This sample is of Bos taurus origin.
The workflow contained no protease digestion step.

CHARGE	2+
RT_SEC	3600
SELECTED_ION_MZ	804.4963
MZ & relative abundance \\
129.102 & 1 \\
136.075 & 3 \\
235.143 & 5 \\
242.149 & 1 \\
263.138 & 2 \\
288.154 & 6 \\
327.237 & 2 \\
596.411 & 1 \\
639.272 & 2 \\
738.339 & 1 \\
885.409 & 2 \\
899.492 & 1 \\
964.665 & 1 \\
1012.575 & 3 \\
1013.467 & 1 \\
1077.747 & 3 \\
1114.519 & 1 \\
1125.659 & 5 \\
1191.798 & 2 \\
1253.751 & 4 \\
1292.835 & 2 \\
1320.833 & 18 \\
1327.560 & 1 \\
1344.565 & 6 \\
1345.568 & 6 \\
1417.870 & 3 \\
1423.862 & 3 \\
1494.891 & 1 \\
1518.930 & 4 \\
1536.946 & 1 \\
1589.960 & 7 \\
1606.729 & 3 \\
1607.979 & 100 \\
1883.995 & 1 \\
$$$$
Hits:
1. LAGLKILRVINEPTA - 99%
Monoisotopic mass: 1606.9770 Da
Precursor mass error: +0.6 ppm
Explained intensity: 76%
Cleavages seen: 12 of 14
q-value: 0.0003
Protein: Heat shock 70 kDa protein 13 (HSPA13, Q2TBX4)
Protein positions: 192-206
Precursor neutral mass: 1606.978 Da
Annotation:
y3	288.154
y8	899.492
y9	1012.575
y10	1125.659
y11	1253.751
y13	1423.862
y14	1494.891
b3	242.149
b6	596.411
b9	964.665
b10	1077.747
b11	1191.798
b12	1320.833
b14	1518.930
a12	1292.835
precursor	1607.979